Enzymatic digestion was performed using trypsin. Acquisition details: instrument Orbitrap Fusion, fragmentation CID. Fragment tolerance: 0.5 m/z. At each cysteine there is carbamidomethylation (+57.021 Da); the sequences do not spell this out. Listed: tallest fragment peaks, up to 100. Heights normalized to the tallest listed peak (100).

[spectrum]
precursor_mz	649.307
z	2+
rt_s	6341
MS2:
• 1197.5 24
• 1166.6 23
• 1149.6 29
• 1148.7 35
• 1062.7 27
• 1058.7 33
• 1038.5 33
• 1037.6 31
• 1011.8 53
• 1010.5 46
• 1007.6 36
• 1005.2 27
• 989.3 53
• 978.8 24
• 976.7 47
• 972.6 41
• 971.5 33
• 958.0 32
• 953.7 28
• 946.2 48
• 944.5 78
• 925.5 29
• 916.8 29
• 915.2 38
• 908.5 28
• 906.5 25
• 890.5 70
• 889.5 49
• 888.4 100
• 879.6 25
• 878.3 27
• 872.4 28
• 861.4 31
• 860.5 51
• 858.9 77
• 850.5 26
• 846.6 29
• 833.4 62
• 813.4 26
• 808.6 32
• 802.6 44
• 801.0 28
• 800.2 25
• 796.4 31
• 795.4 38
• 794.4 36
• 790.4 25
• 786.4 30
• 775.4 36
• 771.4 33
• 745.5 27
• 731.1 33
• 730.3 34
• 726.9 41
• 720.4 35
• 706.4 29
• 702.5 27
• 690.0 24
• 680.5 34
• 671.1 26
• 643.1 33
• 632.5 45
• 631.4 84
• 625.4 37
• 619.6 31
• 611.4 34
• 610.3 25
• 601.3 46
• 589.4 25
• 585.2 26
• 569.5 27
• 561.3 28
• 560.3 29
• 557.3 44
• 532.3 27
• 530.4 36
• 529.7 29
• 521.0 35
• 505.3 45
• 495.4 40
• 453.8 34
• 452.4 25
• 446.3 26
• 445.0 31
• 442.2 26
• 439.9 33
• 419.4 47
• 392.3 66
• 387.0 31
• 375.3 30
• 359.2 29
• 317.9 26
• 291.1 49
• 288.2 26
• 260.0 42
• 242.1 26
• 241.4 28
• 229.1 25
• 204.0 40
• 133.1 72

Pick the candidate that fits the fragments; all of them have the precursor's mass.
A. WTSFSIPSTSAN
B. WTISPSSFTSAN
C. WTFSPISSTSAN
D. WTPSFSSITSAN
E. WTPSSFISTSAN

D, i.e. WTPSFSSITSAN. The b and y ion matches total 9 for A, 9 for B, 9 for C, 11 for D and 9 for E.

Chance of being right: 99%
Peaks accounted for: 133.1 y1; 204.0 y2; 288.2 b2; 291.1 y3; 392.3 y4; 505.3 y5; 601.3 b5-H2O; 706.4 b6; 775.4 b7-H2O; 888.4 b8-H2O; 889.5 b8-H2O isotope; 906.5 b8; 1007.6 b9; 1010.5 y10